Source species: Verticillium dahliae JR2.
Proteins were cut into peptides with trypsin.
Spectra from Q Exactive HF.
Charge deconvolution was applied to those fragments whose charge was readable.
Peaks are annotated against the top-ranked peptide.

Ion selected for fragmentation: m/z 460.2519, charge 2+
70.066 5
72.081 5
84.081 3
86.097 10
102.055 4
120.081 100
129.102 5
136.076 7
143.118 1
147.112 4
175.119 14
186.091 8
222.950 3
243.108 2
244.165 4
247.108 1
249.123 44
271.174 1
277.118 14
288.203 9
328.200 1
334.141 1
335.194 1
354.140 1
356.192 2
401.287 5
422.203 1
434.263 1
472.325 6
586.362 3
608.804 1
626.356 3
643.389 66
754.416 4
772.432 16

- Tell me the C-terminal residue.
  Arginine, symbol R.

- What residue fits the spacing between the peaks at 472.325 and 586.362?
  For a gap of 114.037, the match is asparagine (N), with residue mass 114.043.

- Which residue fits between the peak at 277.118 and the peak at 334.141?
  The residue matching the gap of 57.023 is glycine (G), residue mass 57.021.

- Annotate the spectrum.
  imm(L/I) (86.097); imm(E) (102.055); imm(F) (120.081); y1 (175.119); internal GNA (243.108); a2 (249.123); y2-NH3 (271.174); b2 (277.118); y2 (288.203); b3 (334.141); internal GNAL (356.192); y3 (401.287); y4 (472.325); y5 (586.362); y6 (643.389); y7-H2O (754.416); y7 (772.432)

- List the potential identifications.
  1. FEGNALIR - firm, 99%

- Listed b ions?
  b2 and b3.

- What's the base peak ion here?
  m/z 120.081: imm(F), the immonium ion of phenylalanine.

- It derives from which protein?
  Uncharacterized protein (BJF96_g8704, A0A2J8BT39), residues 69 to 76.